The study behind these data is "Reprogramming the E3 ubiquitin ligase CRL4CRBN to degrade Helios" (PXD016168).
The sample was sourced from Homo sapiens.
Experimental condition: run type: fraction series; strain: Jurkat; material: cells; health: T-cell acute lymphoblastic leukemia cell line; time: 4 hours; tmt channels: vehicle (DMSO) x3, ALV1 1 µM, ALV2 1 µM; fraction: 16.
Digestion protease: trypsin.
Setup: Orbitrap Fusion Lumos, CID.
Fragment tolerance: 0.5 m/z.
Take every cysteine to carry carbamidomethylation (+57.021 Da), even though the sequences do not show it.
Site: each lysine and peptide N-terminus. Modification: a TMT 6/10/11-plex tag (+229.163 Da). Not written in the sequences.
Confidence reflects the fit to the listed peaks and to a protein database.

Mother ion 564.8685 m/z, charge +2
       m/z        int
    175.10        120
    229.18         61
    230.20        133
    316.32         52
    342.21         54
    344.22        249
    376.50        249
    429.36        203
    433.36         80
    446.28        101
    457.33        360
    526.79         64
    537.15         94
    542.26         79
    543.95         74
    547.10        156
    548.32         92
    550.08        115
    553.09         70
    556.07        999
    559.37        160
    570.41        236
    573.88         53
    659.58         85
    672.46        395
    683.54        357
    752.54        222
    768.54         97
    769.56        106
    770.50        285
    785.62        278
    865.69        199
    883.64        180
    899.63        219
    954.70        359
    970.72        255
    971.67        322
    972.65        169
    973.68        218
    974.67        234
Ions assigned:
* 175.10 = y1
* 446.28 = y4
* 559.37 = y5
* 672.46 = y6
* 785.62 = y7
* 344.22 = b1
* 457.33 = b2
* 570.41 = b3
* 683.54 = b4
* 770.50 = b5
* 883.64 = b6
* 954.70 = b7
* 229.18 = y2-NH3
* 342.21 = y3-NH3
* 542.26 = y5-NH3
* 768.54 = y7-NH3
* 752.54 = b5-H2O
* 865.69 = b6-H2O
* 316.32 = a1
* 429.36 = a2
* 556.07 = parent-H2O(2+)
ID: NIIISLAR
Confidence: 99%
Modified residues: only the fixed ones | Chemical formula: C48[13C]4H94N13[15N]O13 | Calculated monoisotopic mass: 1127.7229 Da | Precursor mass error: -0.4 ppm | Intensity explained: 64% | Backbone bonds with an ion: 7 of 7 | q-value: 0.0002 | From protein: Huntingtin (HTT, P42858) | Location: 2394-2401 | Species: Homo sapiens | Stretches of unproven order: none